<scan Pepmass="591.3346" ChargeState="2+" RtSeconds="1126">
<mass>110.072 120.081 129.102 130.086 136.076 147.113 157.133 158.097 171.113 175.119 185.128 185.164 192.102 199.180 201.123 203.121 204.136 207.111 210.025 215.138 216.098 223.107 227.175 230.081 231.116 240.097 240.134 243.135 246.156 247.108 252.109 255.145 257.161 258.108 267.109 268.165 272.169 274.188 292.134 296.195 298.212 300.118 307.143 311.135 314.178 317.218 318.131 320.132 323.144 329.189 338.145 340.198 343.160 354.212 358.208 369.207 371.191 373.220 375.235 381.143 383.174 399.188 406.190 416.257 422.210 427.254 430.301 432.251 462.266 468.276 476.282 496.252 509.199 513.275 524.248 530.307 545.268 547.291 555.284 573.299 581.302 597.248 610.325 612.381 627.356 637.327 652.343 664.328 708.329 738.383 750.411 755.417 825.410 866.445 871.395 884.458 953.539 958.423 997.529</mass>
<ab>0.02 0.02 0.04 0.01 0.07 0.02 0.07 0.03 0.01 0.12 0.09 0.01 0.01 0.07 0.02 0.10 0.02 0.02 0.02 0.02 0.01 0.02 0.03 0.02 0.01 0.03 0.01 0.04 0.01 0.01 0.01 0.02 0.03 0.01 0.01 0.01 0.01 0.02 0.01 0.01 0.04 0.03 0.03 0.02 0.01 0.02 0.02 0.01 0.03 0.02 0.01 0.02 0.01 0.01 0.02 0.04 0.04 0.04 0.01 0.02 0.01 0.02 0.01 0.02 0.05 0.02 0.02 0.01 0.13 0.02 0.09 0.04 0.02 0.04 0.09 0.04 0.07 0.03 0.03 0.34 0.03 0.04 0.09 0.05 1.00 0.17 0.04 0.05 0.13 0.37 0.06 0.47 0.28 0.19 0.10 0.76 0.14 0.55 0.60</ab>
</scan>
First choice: ALLEQPNGIAR
How sure: 0.99
Calculated mass: 1180.6564 Da
Mass error: -1.5 ppm
Bonds covered: 8 of 10
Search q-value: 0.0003
Source protein: Clp R domain-containing protein (PPAR00522_LOCUS20450, A0A7S0YRK3)
Neutral mass: 1180.655 Da
Residues whose order the peaks leave open: A1-L2, G8-I9
Fragment assignments: y1 +R 175.119, y2 +A 246.156, y4 +GI 416.257, y5 +N 530.307, y6 +P 627.356, y7 +Q 755.417, y8 +E 884.458, b2 +AL 185.128, b3 +L 298.212, b4 +E 427.254, y5-NH3 513.275, y6-NH3 610.325, y7-NH3 738.383, y8-H2O 866.445, a2 157.133, internal-GI 171.113, internal-LL-CO 199.180, internal-LE-CO 215.138, internal-LL 227.175, internal-EQ-H2O 240.097, internal-LE 243.135, internal-EQ 258.108, internal-LEQ 371.191

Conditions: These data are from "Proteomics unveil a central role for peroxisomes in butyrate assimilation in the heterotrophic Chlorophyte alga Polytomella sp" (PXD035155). The sample was prepared from Polytomella sp. SAG 198.80. Experimental condition: strain: SAG 198.80; material: cells; medium: HBP medium with butyrate (1 gC/L); time: exponential growth phase. Enzyme: trypsin. The data come from Q Exactive HF.